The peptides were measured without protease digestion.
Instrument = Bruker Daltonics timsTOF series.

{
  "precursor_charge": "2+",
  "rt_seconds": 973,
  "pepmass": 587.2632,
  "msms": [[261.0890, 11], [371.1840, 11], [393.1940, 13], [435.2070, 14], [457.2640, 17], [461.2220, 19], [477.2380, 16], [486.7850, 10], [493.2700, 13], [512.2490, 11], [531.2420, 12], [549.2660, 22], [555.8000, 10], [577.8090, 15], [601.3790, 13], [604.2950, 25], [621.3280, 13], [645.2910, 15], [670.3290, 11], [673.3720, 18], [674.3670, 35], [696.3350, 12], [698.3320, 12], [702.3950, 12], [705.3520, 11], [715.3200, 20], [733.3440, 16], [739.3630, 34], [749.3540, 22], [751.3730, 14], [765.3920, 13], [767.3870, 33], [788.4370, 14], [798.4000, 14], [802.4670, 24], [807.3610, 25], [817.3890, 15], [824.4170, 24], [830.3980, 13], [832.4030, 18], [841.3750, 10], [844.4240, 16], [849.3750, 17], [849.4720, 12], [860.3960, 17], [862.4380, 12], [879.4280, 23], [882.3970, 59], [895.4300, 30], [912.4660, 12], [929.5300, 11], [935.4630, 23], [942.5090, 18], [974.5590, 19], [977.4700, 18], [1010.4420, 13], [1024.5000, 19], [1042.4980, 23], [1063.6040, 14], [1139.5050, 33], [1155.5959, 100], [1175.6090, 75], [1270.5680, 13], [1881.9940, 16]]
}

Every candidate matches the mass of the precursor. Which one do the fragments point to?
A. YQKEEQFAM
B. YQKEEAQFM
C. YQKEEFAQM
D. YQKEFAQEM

D - YQKEFAQEM. How many b and y ions does each candidate match? 5 for A, 5 for B, 4 for C and 7 for D.

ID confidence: near certain
Peak assignments: y7 = 882.3970, b6 = 767.3870, b7 = 895.4300, b4 = 549.2660, b6-H2O = 749.3540, b8 = 1024.5000, y8 = 1010.4420, b5 = 696.3350, b4-H2O = 531.2420, y2-H2O = 261.0890